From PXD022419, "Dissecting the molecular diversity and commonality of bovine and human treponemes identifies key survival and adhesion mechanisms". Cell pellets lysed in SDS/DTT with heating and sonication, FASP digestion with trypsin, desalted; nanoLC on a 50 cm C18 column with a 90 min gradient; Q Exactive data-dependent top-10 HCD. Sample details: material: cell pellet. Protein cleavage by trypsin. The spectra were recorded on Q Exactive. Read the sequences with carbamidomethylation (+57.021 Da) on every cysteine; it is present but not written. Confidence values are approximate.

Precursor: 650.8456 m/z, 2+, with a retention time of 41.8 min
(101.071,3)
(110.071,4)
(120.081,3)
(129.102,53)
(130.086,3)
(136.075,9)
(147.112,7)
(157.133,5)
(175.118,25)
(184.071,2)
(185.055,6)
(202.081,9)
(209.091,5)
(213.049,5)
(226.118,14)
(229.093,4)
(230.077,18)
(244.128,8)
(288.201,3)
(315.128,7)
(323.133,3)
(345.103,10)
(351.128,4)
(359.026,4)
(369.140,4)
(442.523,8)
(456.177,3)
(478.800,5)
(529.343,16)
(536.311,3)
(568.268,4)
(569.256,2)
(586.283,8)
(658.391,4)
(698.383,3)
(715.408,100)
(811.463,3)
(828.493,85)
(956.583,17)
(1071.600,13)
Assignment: NDDKLGEQLLR 0.99
Calculated monoisotopic mass: 1299.6783 Da; Intensity explained: 72%; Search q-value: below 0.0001; Protein match: Elongation factor G (HMPREF9195_01723, A0AA87TE98); Residues: 411-421; Order not fixed by the main ion series: N1-D2, Q8-L9
Peak assignments: 175.118 y1, 288.201 y2, 529.343 y4, 658.391 y5, 715.408 y6, 828.493 y7, 956.583 y8, 478.800 y8^2+, 1071.600 y9, 536.311 y9^2+, 230.077 b2, 345.103 b3, 586.283 b5, 698.383 y6-17, 811.463 y7-17, 213.049 b2-17, 456.177 b4-17, 568.268 b5-18, 569.256 b5-17, 202.081 a2, 244.128 internal DK, 315.128 internal GEQ, 101.071 imm. Q